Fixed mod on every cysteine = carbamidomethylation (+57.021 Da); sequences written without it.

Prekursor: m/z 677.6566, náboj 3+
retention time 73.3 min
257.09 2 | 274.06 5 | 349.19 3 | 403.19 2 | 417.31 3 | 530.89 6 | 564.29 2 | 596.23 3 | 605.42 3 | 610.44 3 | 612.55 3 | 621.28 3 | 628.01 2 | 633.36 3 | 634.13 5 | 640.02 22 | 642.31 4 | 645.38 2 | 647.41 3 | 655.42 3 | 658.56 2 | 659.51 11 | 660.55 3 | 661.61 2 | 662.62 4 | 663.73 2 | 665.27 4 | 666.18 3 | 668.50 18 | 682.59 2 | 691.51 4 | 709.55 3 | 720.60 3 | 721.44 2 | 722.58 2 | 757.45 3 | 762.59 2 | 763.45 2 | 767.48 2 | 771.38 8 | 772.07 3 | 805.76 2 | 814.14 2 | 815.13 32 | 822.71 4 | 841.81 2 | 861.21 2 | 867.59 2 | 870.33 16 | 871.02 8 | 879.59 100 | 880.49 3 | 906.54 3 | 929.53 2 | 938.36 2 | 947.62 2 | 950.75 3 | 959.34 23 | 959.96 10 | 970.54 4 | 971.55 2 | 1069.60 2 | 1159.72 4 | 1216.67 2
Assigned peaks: y3 +PPK[Label:13C(6)15N(2)] 349.19, y5 +FN 610.44, y6 +V 709.55, y10²⁺ 612.55, y13²⁺ +CGT 771.38, y14²⁺ +S 815.13, y15²⁺ +E 879.59, y16³⁺ +C 640.02, b2 +IC 274.06, b10²⁺ 605.42, b14²⁺ 841.81, y15-H2O²⁺ 870.33, y16²⁺ or y8 959.34
Best candidate: ICESCGTTYHLVFNPPK[Label:13C(6)15N(2)]
Chance of being right: 99%
Close rivals: none close
Modified residues: a heavy SILAC label on K17
Formula: C83[13C]6H135N21[15N]2O27S2
Calculated monoisotopic mass: 2029.9481 Da
Mass error: -0.1 ppm
Backbone bonds with an ion: 9 of 16
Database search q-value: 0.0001
Protein: Adenylate kinase (adk, P65201)
Species: Staphylococcus aureus
Neutral mass: 2029.948 Da
Residues the ladder does not order: C5-T7, T8-H10, F13-N14, P15-K17

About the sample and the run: Source species: Staphylococcus aureus subsp. aureus str. Newman. The digesting enzyme was trypsin. Precursors were fragmented using CID. Fragment masses are of low resolution, good to about 0.5 m/z.